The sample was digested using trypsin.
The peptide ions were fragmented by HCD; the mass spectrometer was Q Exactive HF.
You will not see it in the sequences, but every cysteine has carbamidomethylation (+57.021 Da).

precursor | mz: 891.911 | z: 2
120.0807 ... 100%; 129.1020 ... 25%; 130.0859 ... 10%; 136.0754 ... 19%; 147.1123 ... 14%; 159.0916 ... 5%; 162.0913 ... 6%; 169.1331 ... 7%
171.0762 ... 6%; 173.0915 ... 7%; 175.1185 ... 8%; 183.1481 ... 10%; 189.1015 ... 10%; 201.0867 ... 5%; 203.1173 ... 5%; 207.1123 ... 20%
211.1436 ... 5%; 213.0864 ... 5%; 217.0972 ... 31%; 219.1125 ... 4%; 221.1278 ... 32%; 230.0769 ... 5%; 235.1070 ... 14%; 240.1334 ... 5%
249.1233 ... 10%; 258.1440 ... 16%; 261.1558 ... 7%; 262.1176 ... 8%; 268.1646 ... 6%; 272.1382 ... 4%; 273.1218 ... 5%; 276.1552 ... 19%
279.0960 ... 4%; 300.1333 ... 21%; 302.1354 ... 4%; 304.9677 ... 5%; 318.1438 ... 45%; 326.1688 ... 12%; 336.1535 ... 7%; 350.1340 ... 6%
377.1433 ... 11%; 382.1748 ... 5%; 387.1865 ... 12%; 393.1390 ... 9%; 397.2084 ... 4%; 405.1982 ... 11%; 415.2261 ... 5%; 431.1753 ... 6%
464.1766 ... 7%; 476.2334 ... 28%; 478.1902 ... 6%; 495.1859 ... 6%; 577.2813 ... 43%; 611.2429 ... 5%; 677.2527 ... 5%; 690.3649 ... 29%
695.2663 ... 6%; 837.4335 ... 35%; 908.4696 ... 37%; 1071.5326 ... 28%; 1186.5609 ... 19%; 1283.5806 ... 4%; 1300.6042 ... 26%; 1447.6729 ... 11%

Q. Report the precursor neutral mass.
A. Neutral mass = 2 × (m/z − 1.00728) = 1781.807 Da.

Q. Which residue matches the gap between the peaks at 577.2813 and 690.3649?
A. The match is leucine or isoleucine (L/I): gap 113.0836, residue mass 113.0841.

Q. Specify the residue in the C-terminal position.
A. K (lysine).

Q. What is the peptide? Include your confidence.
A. FSTFNDYAFLTAEEK
How sure: 0.99

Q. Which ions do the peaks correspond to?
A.
120.0807 → immonium F
129.1020 → y1-H2O
130.0859 → y1-NH3
136.0754 → immonium Y
147.1123 → y1
173.0915 → TA internal
201.0867 → AE internal
207.1123 → a2
217.0972 → b2-H2O
219.1125 → AF internal
221.1278 → TF-CO internal
230.0769 → ND internal
235.1070 → b2
249.1233 → TF internal
258.1440 → y2-H2O
262.1176 → FN internal
276.1552 → y2
279.0960 → DY internal
302.1354 → TAE internal
318.1438 → b3-H2O
336.1535 → b3
350.1340 → DYA internal
377.1433 → FND internal
382.1748 → YAF internal
387.1865 → y3-H2O
393.1390 → NDY internal
405.1982 → y3
431.1753 → TAEE internal
464.1766 → NDYA internal
476.2334 → y4
478.1902 → TFND internal
577.2813 → y5
690.3649 → y6
695.2663 → b6-NH3
837.4335 → y7
908.4696 → y8
1071.5326 → y9
1186.5609 → y10
1283.5806 → y11-NH3
1300.6042 → y11
1447.6729 → y12

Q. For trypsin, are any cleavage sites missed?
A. No.